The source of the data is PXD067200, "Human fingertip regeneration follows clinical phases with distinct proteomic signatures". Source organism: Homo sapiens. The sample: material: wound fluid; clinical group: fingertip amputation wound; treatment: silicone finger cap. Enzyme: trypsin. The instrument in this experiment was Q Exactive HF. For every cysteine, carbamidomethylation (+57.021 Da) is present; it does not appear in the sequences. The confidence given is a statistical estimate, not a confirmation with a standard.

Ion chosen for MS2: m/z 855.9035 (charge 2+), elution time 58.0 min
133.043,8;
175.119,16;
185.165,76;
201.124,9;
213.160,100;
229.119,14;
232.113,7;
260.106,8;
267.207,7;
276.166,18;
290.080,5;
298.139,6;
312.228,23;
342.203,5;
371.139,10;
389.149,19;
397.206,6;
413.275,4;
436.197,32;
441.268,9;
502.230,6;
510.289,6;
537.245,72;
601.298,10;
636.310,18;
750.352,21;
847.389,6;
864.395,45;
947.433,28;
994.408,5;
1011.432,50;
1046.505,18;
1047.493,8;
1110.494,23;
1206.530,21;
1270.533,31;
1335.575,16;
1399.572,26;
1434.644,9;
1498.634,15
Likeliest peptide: LVVECVM[Oxidation]NNVTCTR, 99%
Modified residues: oxidation on M7 | Formula: C68H119N21O24S3 | Backbone bonds with an ion: 12 of 13 | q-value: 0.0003 | Organism: Homo sapiens | Observed mass: 1709.792 Da | Residues the ladder does not order: L1-V2
Peaks accounted for: 133.043 -> imm. C(cam); 175.119 -> y(1); 185.165 -> a(2); 201.124 -> int(VT); 213.160 -> b(2); 229.119 -> int(VE); 232.113 -> int(CV-CO); 260.106 -> int(CV); 276.166 -> y(2); 290.080 -> int(EC); 312.228 -> b(3); 371.139 -> int(VEC-H2O); 389.149 -> int(VEC); 413.275 -> a(4); 436.197 -> y(3); 441.268 -> b(4); 537.245 -> y(4); 601.298 -> b(5); 636.310 -> y(5); 750.352 -> y(6); 847.389 -> b(7); 864.395 -> y(7); 947.433 -> y(8)-CH4SO; 994.408 -> y(8)-NH3; 1011.432 -> y(8); 1046.505 -> y(9)-CH4SO; 1110.494 -> y(9); 1206.530 -> y(10)-CH4SO; 1270.533 -> y(10); 1335.575 -> y(11)-CH4SO; 1399.572 -> y(11); 1434.644 -> y(12)-CH4SO; 1498.634 -> y(12)